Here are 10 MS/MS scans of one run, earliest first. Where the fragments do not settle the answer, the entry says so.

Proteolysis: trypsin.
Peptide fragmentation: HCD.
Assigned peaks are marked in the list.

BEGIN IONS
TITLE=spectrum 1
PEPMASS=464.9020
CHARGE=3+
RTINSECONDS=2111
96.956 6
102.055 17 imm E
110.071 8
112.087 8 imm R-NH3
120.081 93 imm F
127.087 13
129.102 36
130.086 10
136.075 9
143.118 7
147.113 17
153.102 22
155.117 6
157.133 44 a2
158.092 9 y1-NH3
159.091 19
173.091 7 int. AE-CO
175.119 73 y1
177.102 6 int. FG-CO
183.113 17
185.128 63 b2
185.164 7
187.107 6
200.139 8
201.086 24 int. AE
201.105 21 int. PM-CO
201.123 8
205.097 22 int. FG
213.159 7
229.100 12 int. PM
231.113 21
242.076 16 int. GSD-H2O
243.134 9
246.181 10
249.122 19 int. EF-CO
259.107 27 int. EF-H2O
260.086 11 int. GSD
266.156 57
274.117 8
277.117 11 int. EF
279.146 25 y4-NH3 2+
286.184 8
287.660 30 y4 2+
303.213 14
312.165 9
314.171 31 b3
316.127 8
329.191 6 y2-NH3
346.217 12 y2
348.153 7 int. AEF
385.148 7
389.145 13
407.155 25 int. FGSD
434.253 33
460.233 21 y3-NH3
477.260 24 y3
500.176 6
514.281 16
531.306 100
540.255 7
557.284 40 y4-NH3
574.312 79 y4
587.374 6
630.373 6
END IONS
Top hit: IAEFGSDVPMK(+43.01)R, very likely, 90%
Mods: carbamylation on K11
Calculated monoisotopic mass: 1391.6867 Da

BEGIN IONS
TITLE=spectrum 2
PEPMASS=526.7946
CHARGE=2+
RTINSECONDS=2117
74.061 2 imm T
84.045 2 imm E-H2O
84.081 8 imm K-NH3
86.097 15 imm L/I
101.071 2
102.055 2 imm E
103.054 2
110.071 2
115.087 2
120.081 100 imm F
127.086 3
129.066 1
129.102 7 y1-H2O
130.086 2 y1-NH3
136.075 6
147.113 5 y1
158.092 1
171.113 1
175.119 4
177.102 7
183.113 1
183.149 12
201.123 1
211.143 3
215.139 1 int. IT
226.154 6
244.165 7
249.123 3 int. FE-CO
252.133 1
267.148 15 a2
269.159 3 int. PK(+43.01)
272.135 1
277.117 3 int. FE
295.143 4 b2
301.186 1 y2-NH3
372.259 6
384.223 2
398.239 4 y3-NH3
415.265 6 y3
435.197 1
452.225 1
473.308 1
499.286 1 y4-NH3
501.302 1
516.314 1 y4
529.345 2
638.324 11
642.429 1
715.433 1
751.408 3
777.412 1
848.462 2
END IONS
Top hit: FFEITPK(+43.01)K, toss-up, 45%

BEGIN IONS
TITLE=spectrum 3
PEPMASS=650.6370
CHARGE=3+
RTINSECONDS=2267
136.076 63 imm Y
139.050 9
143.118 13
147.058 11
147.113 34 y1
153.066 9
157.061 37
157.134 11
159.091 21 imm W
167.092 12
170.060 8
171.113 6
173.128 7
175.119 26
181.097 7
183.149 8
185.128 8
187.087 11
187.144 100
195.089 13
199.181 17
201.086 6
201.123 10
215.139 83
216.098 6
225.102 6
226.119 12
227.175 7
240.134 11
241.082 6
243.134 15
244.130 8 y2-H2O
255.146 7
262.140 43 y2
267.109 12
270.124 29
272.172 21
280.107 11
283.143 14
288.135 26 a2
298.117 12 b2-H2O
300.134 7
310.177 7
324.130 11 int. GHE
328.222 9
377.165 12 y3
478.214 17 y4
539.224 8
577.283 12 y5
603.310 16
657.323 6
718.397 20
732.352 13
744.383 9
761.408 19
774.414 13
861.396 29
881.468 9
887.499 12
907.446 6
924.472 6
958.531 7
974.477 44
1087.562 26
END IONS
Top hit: EWLESQGHEYIVTDDK picked at isotope +1, very likely, 90%
Mods: none
Calculated monoisotopic mass: 1947.8850 Da

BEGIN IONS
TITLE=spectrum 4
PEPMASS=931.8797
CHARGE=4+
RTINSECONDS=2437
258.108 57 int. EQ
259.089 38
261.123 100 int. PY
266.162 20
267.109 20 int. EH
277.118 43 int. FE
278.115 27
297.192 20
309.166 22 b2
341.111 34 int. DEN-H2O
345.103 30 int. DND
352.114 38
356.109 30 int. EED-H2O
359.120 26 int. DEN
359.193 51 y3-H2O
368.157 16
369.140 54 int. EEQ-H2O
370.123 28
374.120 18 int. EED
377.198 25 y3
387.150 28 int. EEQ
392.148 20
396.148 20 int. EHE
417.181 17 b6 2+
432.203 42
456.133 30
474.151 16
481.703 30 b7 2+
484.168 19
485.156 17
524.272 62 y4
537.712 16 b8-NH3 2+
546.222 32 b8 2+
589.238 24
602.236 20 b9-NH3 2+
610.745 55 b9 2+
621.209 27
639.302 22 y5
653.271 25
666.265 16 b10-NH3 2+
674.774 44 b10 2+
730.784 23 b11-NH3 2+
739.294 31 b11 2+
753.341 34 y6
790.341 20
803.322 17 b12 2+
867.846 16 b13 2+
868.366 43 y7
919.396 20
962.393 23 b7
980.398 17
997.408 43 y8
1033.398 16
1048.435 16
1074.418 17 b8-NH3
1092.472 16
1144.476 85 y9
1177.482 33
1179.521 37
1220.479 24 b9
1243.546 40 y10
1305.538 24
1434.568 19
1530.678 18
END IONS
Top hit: HK(+43.01)EHEEEEEQEQEEDENPYVFEDNDFETK, likely, 80%; alternatively (+43.01)-HKEHEEEEEQEQEEDENPYVFEDNDFETK, long shot, 5%

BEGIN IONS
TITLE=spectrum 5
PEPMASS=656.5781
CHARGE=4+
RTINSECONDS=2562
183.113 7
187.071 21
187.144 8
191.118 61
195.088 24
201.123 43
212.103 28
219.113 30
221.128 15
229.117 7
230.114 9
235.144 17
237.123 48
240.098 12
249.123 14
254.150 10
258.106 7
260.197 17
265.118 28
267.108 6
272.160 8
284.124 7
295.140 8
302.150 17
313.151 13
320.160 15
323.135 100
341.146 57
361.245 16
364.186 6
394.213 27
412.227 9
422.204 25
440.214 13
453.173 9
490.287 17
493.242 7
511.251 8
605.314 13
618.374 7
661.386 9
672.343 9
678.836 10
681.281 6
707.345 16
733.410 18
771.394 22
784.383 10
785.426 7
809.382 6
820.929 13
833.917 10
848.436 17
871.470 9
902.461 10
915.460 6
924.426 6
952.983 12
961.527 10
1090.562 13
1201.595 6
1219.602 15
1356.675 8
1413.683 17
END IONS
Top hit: no peptide assigned

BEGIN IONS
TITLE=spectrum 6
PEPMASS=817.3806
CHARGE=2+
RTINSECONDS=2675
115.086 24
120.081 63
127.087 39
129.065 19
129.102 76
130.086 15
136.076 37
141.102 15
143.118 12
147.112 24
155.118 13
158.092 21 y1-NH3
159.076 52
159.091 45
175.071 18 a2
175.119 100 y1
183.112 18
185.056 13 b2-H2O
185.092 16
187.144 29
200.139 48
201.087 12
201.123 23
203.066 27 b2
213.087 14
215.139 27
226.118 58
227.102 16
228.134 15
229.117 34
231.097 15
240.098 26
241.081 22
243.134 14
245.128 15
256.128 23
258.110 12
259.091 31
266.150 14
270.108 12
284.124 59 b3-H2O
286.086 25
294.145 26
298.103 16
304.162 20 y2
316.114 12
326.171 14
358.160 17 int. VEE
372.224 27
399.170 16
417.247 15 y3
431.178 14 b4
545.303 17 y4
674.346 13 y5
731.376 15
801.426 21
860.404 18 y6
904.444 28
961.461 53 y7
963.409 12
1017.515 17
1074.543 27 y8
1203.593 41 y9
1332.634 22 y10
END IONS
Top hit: DSVEEITE(+57.02)EQLER, toss-up, 50%; alternatively DSVEEITEE(+57.02)QLER, long shot, 25%

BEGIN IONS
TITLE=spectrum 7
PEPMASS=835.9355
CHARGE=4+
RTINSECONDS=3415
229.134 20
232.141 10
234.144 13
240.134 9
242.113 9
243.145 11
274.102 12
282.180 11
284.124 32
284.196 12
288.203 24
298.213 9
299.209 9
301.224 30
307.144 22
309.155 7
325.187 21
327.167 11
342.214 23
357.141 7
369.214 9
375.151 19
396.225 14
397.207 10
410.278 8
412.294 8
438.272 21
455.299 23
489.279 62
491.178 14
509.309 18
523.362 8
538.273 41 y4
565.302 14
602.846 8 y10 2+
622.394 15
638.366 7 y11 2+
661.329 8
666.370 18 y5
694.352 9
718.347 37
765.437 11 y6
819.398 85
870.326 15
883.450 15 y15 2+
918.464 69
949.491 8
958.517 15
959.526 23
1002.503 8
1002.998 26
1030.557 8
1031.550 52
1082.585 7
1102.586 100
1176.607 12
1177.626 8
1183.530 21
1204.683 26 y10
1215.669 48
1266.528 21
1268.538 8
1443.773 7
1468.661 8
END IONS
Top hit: EGVPTAVSHGLWLNIPDYDAPTQLVKPHER picked at isotope +1, toss-up, 60%

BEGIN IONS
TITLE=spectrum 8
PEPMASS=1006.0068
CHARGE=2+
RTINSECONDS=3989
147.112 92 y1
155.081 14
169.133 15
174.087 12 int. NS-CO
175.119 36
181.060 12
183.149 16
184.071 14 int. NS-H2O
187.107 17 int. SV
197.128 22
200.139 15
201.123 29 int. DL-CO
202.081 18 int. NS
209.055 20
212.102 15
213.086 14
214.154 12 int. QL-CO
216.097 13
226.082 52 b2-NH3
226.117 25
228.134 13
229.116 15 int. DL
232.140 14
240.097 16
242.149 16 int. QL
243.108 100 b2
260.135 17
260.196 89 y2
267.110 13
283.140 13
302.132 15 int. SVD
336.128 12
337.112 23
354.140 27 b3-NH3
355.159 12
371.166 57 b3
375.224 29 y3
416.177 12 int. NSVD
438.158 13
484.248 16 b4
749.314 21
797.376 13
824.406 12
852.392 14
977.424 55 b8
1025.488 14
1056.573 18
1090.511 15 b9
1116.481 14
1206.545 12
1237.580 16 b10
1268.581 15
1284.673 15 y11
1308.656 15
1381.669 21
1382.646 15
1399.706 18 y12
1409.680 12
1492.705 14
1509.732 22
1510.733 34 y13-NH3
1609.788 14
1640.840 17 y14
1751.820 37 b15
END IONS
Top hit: NQQLQDLDLFVNSVDLK with a sodium ion in place of a proton (+21.982 Da); the site is not settled, toss-up, 45%; alternatively NQQLQDLDIFVNSVDIK and a sodium ion in place of a proton (+21.982 Da), position not fixed by the fragments, toss-up, 45%

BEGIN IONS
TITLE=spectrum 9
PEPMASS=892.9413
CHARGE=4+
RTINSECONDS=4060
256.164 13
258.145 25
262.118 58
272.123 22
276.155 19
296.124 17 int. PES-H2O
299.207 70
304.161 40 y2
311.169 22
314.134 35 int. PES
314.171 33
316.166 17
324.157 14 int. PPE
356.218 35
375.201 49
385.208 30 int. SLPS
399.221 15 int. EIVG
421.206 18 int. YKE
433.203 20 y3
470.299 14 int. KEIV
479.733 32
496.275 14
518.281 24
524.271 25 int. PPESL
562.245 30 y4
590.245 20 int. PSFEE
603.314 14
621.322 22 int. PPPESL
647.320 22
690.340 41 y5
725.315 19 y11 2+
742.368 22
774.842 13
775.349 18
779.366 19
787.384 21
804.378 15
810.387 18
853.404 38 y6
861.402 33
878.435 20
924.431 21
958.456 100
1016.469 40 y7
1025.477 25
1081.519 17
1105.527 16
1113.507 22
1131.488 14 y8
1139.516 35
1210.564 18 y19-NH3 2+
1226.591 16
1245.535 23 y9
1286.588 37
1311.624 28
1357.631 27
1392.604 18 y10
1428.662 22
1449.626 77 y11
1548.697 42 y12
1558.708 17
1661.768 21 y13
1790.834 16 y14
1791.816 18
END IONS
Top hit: VGGIPPPESLPSFEEIKEIVGFNDYYKEEER picked at isotope +1, very likely, 90%
Mods: none
Calculated monoisotopic mass: 3566.7457 Da

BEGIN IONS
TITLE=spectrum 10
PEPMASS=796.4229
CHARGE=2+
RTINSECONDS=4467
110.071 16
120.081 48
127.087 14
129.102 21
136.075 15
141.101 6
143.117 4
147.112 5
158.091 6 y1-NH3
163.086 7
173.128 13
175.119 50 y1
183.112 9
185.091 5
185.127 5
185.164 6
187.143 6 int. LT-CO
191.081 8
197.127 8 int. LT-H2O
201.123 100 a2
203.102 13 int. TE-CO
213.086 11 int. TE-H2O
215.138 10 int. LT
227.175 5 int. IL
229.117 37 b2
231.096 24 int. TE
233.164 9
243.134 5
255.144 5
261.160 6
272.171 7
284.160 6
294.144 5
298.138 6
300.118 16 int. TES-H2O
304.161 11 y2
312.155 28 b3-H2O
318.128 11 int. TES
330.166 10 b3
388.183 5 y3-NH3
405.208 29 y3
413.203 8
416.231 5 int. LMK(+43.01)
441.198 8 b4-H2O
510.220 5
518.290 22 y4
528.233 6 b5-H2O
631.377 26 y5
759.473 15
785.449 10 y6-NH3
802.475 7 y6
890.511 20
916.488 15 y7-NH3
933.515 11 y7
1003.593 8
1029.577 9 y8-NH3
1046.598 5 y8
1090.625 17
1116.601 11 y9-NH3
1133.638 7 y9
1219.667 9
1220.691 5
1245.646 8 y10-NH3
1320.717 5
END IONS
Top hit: DLTESLMK(+43.01)ILTER, very likely, 90%
Mods: carbamylation on K8
Calculated monoisotopic mass: 1590.8287 Da